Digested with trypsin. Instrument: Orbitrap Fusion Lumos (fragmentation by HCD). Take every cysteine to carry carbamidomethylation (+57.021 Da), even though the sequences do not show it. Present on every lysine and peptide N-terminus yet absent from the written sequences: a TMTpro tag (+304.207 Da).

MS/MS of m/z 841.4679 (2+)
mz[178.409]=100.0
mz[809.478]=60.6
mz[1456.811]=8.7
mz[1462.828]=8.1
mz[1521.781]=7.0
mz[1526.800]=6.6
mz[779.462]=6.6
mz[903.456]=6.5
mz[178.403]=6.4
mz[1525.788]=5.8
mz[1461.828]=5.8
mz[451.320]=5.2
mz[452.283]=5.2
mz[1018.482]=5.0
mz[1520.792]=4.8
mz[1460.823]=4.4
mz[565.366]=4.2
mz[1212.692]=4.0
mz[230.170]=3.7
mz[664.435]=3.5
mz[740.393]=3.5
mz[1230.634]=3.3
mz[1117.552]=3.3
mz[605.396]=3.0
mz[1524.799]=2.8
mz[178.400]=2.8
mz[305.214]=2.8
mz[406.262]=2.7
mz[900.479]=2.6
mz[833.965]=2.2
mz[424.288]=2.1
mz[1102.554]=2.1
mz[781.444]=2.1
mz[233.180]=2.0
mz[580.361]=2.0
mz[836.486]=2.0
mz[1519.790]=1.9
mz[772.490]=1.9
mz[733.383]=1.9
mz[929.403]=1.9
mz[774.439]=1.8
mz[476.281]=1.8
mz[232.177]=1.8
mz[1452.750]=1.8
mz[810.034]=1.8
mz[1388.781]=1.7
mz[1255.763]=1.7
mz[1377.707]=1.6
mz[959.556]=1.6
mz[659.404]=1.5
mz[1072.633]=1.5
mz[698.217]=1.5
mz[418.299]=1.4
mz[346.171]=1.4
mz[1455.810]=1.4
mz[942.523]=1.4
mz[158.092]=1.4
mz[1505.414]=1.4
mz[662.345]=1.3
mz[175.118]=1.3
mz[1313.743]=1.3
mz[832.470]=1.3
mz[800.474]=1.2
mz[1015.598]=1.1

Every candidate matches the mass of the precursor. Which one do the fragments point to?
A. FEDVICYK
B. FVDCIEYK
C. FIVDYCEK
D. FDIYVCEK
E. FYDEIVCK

Result: C, FIVDYCEK.

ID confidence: high, 90%
What each peak is:
y1: 451.320
y2: 580.361
y3: 740.393
y4: 903.456
y5: 1018.482
y6: 1117.552
y7: 1230.634
b1: 452.283
b2: 565.366
b3: 664.435
b4: 779.462
b5: 942.523
b6: 1102.554
a1: 424.288
whole tag: 305.214